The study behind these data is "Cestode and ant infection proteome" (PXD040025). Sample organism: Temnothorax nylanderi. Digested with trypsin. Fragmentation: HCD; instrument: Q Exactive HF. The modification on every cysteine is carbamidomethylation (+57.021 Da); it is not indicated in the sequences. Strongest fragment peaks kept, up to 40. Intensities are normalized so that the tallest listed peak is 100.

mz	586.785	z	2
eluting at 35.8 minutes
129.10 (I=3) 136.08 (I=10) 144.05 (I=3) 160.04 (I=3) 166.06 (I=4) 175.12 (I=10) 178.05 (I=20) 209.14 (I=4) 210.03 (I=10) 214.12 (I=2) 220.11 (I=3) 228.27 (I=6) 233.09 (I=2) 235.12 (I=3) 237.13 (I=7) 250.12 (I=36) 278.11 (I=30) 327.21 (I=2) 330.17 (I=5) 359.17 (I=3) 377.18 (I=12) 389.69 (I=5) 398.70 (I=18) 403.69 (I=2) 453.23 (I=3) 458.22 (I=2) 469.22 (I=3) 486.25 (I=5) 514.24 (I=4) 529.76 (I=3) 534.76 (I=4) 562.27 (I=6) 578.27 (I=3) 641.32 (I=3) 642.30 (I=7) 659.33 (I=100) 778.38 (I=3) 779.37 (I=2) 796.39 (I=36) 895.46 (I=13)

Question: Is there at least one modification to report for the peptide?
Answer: None to report.

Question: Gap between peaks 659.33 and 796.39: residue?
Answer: Observed difference: 137.06. Matching residue: histidine (H). Residue mass: 137.06.

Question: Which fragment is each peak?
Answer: y1 = 175.12; y4 = 562.27; y5 = 659.33; y5²⁺ = 330.17; y6 = 796.39; y6²⁺ = 398.70; y7 = 895.46; y8²⁺ = 529.76; b2 = 278.11; b3 = 377.18; b4 = 514.24; y3-NH3 = 458.22; y5-H2O = 641.32; y5-NH3 = 642.30; y6-H2O = 778.38; y6-NH3 = 779.37; y6-H2O²⁺ = 389.69; b3-H2O = 359.17; a2 = 250.12; a4 = 486.25; p-NH3²⁺ = 578.27; int. VH-CO = 209.14; int. HP = 235.12; int. VH = 237.13; imm(Y) = 136.08

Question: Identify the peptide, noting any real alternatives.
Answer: NYVHPSHYR (confident)

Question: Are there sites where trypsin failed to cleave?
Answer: No.

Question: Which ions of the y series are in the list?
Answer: y1, y4, y5, y6, y7 and y8.